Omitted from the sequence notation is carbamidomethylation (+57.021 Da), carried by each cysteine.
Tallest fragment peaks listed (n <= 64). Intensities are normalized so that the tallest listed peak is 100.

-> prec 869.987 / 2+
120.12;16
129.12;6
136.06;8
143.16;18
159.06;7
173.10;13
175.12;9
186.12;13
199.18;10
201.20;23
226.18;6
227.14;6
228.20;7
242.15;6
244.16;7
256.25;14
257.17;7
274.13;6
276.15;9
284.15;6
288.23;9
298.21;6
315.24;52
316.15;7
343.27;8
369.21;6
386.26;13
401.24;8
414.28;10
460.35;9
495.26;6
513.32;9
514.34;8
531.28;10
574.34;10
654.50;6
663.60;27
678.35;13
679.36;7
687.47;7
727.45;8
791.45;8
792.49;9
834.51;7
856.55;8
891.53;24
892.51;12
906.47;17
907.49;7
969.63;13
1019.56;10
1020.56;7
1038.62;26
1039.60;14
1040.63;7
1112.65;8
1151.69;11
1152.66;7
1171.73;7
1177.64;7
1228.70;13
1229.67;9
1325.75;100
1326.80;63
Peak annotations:
175.12  y1 +R
288.23  y2 +L
401.24  y3 +L
727.45  y6 +NVL
856.55  y7 +E
969.63  y8 +L
1171.73  y10 +SD
1228.70  y11 +G
1325.75  y12 +P
663.60  y12^2+
201.20  b2 +SL
315.24  b3 +N
414.28  b4 +V
654.50  y12-H2O^2+
298.21  b3-NH3
173.10  a2
386.26  a4
1229.67  y11 iso1
1326.80  y12 iso1
Putative peptide: SLNVPGSDLENVLLLR
Estimated confidence: 99%
Runners-up: -
Modified residues: none
Chemical formula: C76H131N21O25
Calculated mass: 1737.9625 Da
Matched intensity: 48%
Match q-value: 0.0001
Source protein: Rieske domain-containing protein (A0A913YP72)
Protein positions: 296-311
Protein's organism: Exaiptasia diaphana
Stretches of unproven order: S1-L2, S7-D8, N11-L13

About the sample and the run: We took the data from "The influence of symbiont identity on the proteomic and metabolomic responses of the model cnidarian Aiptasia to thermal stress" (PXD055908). The specimen is from Exaiptasia diaphana. Recorded for this sample: material: host tissue fraction (symbionts removed). The protein sample was treated with trypsin for digestion. Precursors were fragmented using HCD; instrument: Orbitrap Fusion Lumos. Fragment masses are of low resolution, good to about 0.5 m/z.